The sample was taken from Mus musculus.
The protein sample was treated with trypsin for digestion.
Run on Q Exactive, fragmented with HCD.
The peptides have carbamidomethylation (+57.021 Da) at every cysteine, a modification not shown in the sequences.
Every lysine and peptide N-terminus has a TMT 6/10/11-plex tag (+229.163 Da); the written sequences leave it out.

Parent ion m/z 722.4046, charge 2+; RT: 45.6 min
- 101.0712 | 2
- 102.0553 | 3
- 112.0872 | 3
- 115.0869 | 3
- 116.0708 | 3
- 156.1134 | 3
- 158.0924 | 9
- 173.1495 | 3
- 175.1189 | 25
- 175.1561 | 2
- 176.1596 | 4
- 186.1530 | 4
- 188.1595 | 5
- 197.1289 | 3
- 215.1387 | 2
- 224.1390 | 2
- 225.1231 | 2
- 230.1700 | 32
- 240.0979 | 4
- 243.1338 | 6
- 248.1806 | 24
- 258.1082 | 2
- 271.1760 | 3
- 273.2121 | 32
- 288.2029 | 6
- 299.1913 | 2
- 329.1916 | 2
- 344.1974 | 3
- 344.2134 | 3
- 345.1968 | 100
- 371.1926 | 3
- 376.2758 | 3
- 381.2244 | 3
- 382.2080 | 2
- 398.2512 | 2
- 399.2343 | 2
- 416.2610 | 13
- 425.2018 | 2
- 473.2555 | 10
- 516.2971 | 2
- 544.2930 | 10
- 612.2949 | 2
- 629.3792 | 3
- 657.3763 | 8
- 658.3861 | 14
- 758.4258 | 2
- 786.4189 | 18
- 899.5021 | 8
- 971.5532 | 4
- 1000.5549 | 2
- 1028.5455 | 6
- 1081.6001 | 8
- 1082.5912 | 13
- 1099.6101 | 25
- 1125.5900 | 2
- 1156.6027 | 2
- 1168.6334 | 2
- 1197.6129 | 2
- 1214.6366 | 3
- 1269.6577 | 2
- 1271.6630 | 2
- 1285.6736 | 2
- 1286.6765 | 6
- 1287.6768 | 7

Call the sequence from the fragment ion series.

The precursor m/z of 722.4046 at charge 2+ translates to a neutral mass of 1442.795 Da.

Starting from water plus a proton (19.018), the y series reads from the C-terminus:
y1 175.1189: +156.1011 = R
y2 288.2029: +113.0840 = L/I
y3 416.2610: +128.0581 = Q
y5 658.3861: +242.1251 = tentatively E + L/I, order unknown
y ion 971.5532: +313.1671 = a gap, left open
y ion 1099.6101: +128.0569 = Q
Remaining mass between the last y ion and MH+: 344.19 = a mass that would fit D, after taking off the terminal +229.16

Series: b; read from: N-terminus; start: a proton (1.007):
b1 345.1968: +344.1895 = a mass that would fit D, after taking off the terminal +229.16
b2 473.2555: +128.0587 = Q
b3 544.2930: +71.0375 = A
b4 657.3763: +113.0833 = L/I
b5 786.4189: +129.0426 = E
b6 899.5021: +113.0832 = L/I
b7 1028.5455: +129.0434 = E
b8 1156.6027: +128.0572 = Q
Going from the last b ion to the whole peptide (MH+ minus water): 269.19 = tentatively L/I + R, order unknown

Sequence with mass gaps: <gap 344.1895>QALELEQLR. L = Leu or Ile.

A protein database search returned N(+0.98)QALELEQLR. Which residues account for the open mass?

The gap of 344.1895 is (+229.16)-N(+0.98), calculated 344.190.
Its calculated mass is 1442.793 Da, and the precursor gives 1442.795.

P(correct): 0.99
Peak labels:
175.12	y1
288.20	y2
416.26	y3
658.39	y5
971.55	y8
1099.61	y9
345.20	b1
473.26	b2
544.29	b3
657.38	b4
786.42	b5
899.50	b6
1028.55	b7
1156.60	b8
158.09	y1-NH3
271.18	y2-NH3
398.25	y3-H2O
399.23	y3-NH3
1081.60	y9-H2O
1082.59	y9-NH3
516.30	a3
629.38	a4
758.43	a5
1000.55	a7
215.14	int. LE-CO
225.12	int. LE-H2O
240.10	int. EQ-H2O
243.13	int. LE
258.11	int. EQ
371.19	int. LEQ
101.07	imm Q
102.06	imm E
112.09	imm R-NH3
230.17	whole tag